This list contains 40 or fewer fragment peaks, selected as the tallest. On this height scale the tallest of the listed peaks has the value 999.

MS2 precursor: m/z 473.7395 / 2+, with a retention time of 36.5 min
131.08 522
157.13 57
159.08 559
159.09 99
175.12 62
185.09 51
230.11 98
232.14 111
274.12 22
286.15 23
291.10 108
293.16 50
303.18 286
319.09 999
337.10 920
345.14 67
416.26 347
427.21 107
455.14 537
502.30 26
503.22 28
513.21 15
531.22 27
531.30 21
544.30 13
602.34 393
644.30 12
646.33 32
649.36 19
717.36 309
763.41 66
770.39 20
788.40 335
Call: SAADWLAGR
ID confidence: confident, 99%
Other candidates: none in contention
Precursor mass error: -2.5 ppm | Intensity explained: 53% | Backbone bonds with an ion: 7 of 8 | Protein match: Phosphoglycerate mutase (MSMEI_0944, I7G4H8) | Organism: Mycolicibacterium smegmatis
Marked peaks:
131.08: a2
159.08: b2
159.09: immonium W
175.12: y1
230.11: b3
232.14: y2
286.15: y3-NH3
293.16: y5-NH3++
303.18: y3
345.14: b4
416.26: y4
503.22: a5
513.21: b5-H2O
531.22: b5
602.34: y5
644.30: b6
717.36: y6
770.39: y7-H2O
788.40: y7

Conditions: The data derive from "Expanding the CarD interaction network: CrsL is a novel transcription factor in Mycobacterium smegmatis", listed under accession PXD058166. The sample was taken from Mycolicibacterium smegmatis. FLAG pull-downs were used to find interaction partners of the essential transcription factor CarD and of ApeB in Mycobacterium smegmatis. Eluates from CarD-FLAG, ApeB-FLAG and untagged wild-type strains were analysed at exponential and stationary growth phase, one run each. Digested with trypsin. The spectra come from Orbitrap Fusion Lumos, and fragmentation was by HCD.